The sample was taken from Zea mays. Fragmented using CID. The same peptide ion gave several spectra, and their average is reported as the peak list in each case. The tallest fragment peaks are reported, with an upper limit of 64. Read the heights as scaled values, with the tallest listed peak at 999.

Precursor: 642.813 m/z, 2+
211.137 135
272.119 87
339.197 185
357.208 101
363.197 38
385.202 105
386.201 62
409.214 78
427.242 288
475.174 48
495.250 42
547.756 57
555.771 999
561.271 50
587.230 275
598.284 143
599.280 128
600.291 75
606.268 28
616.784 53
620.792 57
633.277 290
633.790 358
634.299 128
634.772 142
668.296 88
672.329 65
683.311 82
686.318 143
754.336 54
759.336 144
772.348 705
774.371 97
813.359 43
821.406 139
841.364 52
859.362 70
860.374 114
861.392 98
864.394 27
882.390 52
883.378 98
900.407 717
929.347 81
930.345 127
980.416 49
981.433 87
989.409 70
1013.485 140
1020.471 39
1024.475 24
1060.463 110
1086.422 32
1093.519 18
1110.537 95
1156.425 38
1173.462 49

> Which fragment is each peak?
598.28  y6
772.35  y8 +SS
900.41  y9 +Q
1013.49  y10 +I
1110.54  y11 +P
555.77  y11^2
599.28  y12^2 +S
272.12  b3 +SSP
385.20  b4 +I
600.29  b6 +QS
859.36  b9 +SGD
409.21  y4-17
668.30  y7-17
754.34  y8-18
882.39  y9-18
883.38  y9-17
1093.52  y11-17
495.25  b5-18
841.36  b9-18
357.21  a4
633.79  p-18^2
634.30  p-17^2
211.14  PI internal
339.20  PIQ internal

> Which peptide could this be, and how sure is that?
SSPIQSSGDPGPR
ID confidence: very high
Alternative assignments: none found

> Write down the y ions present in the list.
y6, y8, y9, y10, y11 and y12.